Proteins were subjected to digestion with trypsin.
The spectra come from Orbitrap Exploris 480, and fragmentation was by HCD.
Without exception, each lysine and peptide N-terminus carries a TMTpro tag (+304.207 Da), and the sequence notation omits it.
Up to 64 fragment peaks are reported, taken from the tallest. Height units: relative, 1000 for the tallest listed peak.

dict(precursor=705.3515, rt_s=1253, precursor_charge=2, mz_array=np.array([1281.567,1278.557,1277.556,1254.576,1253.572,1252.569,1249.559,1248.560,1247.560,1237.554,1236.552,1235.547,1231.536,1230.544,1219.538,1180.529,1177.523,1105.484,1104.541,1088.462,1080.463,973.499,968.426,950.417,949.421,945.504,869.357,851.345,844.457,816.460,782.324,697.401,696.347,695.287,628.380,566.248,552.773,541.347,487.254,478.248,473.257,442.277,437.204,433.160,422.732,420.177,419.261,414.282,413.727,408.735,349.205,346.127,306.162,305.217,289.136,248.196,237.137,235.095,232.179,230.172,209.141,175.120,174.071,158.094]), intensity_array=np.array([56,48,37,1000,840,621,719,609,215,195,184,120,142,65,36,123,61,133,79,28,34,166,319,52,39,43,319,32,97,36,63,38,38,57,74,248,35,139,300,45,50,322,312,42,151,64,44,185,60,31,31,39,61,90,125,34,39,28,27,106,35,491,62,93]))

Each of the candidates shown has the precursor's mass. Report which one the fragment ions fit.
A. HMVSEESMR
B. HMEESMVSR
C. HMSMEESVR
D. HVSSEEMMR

D
Ion matches (b and y): 6 for A, 3 for B, 3 for C and 17 for D.

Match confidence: 99%
Assigned peaks:
* 175.120 = y1
* 306.162 = y2
* 437.204 = y3
* 566.248 = y4
* 695.287 = y5
* 782.324 = y6
* 869.357 = y7
* 968.426 = y8
* 442.277 = b1
* 541.347 = b2
* 628.380 = b3
* 844.457 = b5
* 422.732 = b5(2+)
* 973.499 = b6
* 487.254 = b6(2+)
* 1104.541 = b7
* 552.773 = b7(2+)
* 158.094 = y1-NH3
* 289.136 = y2-NH3
* 420.177 = y3-NH3
* 851.345 = y7-H2O
* 950.417 = y8-H2O
* 697.401 = b4-H2O
* 349.205 = b4-H2O(2+)
* 413.727 = b5-H2O(2+)
* 478.248 = b6-H2O(2+)
* 414.282 = a1
* 816.460 = a5
* 945.504 = a6
* 696.347 = prec-H2O(2+)
* 346.127 = int. SEE
* 433.160 = int. SSEE
* 305.217 = intact tag